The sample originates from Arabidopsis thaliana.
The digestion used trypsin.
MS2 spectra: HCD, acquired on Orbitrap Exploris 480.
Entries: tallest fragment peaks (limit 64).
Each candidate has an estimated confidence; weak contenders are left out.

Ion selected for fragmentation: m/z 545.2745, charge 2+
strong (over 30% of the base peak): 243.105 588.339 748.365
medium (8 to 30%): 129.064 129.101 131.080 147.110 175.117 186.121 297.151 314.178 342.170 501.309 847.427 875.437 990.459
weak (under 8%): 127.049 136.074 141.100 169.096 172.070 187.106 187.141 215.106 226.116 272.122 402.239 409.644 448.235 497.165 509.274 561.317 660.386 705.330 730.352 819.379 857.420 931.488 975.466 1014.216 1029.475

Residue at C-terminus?
R, that is, arginine.

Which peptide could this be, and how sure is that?
AGNVC[Carbamidomethyl]SVNLR
Confidence: secure, 99%
Competing matches: nothing close

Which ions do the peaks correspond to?
129.06: b2+, 169.10: internal SV-H2O, 172.07: internal GN, 175.12: y1+, 187.11: internal SV, 243.11: b3+, 314.18: a4+, 342.17: b4+, 402.24: y3+, 501.31: y4+, 588.34: y5+, 730.35: y6-H2O+, 748.37: y6+, 847.43: y7+